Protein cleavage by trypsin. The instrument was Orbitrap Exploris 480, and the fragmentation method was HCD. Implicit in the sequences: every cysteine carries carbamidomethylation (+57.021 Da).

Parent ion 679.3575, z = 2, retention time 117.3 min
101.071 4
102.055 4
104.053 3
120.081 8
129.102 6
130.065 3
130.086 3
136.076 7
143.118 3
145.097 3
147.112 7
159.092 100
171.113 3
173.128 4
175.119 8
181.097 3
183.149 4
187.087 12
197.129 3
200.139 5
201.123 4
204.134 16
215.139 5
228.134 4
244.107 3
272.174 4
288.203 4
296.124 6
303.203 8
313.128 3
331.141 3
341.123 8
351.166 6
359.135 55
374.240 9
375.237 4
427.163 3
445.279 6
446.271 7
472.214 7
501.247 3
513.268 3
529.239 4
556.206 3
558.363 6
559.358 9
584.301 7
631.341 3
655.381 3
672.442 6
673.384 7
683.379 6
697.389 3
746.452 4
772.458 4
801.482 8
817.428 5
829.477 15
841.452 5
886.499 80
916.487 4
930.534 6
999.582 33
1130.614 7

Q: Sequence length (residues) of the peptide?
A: A total of 14 residues.

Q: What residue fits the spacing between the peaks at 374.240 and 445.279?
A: The gap comes to 71.039. The residue that fits is alanine (A), residue mass 71.037.

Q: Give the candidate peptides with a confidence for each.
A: DGWLGGVDLAAVGK
ID confidence: 0.99

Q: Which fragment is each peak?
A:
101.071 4 ?
102.055 4 ?
104.053 3 ?
120.081 8 ?
129.102 6 y1-H2O
130.065 3 ?
130.086 3 y1-NH3
136.076 7 ?
143.118 3 internal LG-CO
145.097 3 ?
147.112 7 y1
159.092 100 imm W
171.113 3 internal LG
173.128 4 ?
175.119 8 ?
181.097 3 ?
183.149 4 ?
187.087 12 ?
197.129 3 ?
200.139 5 ?
201.123 4 ?
204.134 16 y2
215.139 5 ?
228.134 4 internal LGG
244.107 3 internal GW
272.174 4 ?
288.203 4 ?
296.124 6 ?
303.203 8 y3
313.128 3 ?
331.141 3 a3
341.123 8 b3-H2O
351.166 6 ?
359.135 55 b3
374.240 9 y4
375.237 4 ?
427.163 3 ?
445.279 6 y5
446.271 7 ?
472.214 7 b4
501.247 3 a5
513.268 3 ?
529.239 4 b5
556.206 3 ?
558.363 6 y6
559.358 9 ?
584.301 7 ?
631.341 3 ?
655.381 3 y7-H2O
672.442 6 ?
673.384 7 y7
683.379 6 ?
697.389 3 ?
746.452 4 ?
772.458 4 y8
801.482 8 ?
817.428 5 ?
829.477 15 y9
841.452 5 ?
886.499 80 y10
916.487 4 ?
930.534 6 ?
999.582 33 y11
1130.614 7 ?

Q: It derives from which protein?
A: Uncharacterized protein (pRL100423, Q1M783, Rhizobium johnstonii), residues 291 to 304; number of other genes with the same peptide: 4.

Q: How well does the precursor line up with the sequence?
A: Expected m/z 679.3592; deviation -2.4 ppm.